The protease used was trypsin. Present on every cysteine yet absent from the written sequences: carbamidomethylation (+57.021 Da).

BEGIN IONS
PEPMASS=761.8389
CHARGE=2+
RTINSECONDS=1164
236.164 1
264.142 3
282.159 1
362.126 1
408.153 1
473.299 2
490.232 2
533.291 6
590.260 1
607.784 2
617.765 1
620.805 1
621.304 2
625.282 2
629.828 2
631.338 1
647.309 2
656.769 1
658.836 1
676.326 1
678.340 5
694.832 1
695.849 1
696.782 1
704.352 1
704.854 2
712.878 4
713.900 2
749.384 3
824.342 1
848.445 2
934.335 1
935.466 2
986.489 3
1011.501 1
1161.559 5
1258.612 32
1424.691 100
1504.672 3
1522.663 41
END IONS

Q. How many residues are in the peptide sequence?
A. 14 residues long.

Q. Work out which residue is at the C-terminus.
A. The residue is lysine (K).

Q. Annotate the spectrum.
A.
m/z 490.232: b5-H3PO4
m/z 533.291: y5
m/z 620.805: y12-H2O 2+
m/z 621.304: y12-H2O 2+ iso1
m/z 625.282: internal PPESVD
m/z 676.326: b7-H3PO4
m/z 678.340: y13 2+
m/z 935.466: y9
m/z 1161.559: y11
m/z 1258.612: y12
m/z 1522.663: precursor

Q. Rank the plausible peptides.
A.
#1 S[+79.9663]PPPESVDTPTSTK (confident)

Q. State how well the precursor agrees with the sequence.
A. That is an error of +2.1 ppm, since the calculated m/z is 761.8373.

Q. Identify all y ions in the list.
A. y5, y9, y11, y12 and y13.

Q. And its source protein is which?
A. Proliferation marker protein Ki-67 (MKI67, P46013), residues 1131 to 1144.

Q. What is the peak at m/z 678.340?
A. You are looking at y13 2+ at m/z 678.340, which corresponds to the last 13 residues (PPPESVDTPTSTK), charge 2+.